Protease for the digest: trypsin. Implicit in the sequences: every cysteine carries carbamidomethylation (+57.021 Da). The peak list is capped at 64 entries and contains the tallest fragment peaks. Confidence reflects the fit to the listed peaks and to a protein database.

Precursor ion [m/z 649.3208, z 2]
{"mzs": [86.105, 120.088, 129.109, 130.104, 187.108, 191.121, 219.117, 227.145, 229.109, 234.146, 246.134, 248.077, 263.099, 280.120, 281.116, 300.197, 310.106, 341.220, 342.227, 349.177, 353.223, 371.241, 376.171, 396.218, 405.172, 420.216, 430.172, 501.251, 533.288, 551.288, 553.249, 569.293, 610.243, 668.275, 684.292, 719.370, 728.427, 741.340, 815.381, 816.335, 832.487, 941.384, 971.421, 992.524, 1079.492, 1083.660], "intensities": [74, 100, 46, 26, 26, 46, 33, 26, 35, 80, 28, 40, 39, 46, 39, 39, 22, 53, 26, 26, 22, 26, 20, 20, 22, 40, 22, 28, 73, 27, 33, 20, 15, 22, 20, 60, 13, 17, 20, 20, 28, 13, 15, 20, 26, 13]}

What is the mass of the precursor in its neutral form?
1296.627 Da, which is the difference m/z − 1.00728 multiplied by 2.

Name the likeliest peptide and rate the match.
1) FASCISVLADSK [0.99]

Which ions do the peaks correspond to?
191.121: a2
219.117: b2
234.146: y2
300.197: int. ISV
349.177: y3
420.216: y4
533.288: y5
832.487: y8
992.524: y9